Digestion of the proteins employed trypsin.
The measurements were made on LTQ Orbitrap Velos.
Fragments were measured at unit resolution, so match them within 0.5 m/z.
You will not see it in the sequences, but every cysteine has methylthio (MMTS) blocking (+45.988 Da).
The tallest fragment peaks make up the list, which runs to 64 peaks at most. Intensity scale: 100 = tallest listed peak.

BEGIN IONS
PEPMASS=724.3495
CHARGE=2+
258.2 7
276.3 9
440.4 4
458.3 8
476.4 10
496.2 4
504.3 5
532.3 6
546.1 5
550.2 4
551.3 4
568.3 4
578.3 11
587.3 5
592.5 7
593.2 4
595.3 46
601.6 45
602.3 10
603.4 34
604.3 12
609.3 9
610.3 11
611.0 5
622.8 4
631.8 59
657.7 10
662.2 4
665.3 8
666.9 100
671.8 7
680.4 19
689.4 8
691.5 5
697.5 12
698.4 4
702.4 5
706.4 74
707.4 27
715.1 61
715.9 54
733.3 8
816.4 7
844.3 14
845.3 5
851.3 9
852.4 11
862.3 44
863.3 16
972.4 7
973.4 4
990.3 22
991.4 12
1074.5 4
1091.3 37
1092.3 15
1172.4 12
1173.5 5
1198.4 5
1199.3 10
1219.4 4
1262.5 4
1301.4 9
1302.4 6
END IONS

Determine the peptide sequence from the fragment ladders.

Precursor (2+) at m/z 724.3495: neutral mass 1446.684 Da.

The y ions, taken from the C-terminus, build up from water plus a proton (19.018):
y2 276.3: +257.3 = perhaps A + W, or E + K/Q, or R + T (order unknown)
y4 476.4: +200.1 = perhaps A + E, or L/I + S, or T + V (order unknown)
y6 733.3: +256.9 = perhaps A + W, or E + K/Q, or R + T (order unknown)
y7 862.3: +129.0 = E
y8 990.3: +128.0 = K/Q
y9 1091.3: +101.0 = T
y10 1219.4: +128.1 = K/Q
From the last y ion to the intact peptide (MH+): 228.3 = perhaps D + L/I, or E + V, or M + P, or N + N (order unknown)

The b series is read from the N-terminus and starts from a proton (1.007):
b 458.3: +457.3 = an open gap
b 844.3: +386.0 = an open gap
b 1172.4: +328.1 = an open gap
b 1301.4: +129.0 = E
Remainder from the last b ion to MH+ minus water: 128.3 = K/Q

Given the precursor mass, the b ion at 844.3 and the y ion at 733.3 break bonds that are 128.9 apart: E
Given the precursor mass, the b ion at 844.3 and the y ion at 476.4 break bonds that are 128.0 apart: K/Q

Putting the steps together: [228.3](K/Q)T(K/Q)EE(K/Q)[200.1]E(K/Q). This is not a full sequence.

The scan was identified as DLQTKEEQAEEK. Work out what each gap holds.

228.3 = DL (calculated 228.111)
200.1 = AE (calculated 200.080)
Its calculated mass is 1446.684 Da, and the precursor gives 1446.684.

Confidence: 99%
Assignments:
666.9 → y11²⁺
862.3 → y7
1091.3 → y9
990.3 → y8
863.3 → y7+i
1092.3 → y9+i
844.3 → b7
1172.4 → b10
991.4 → y8+i
610.3 → y10²⁺
657.7 → y11-H2O²⁺
476.4 → y4
1301.4 → b11
276.3 → y2
458.3 → b4
733.3 → y6
816.4 → a7
1302.4 → b11+i
1173.5 → b10+i
546.1 → y9²⁺
568.3 → b5-H2O
1074.5 → y9-NH3
1219.4 → y10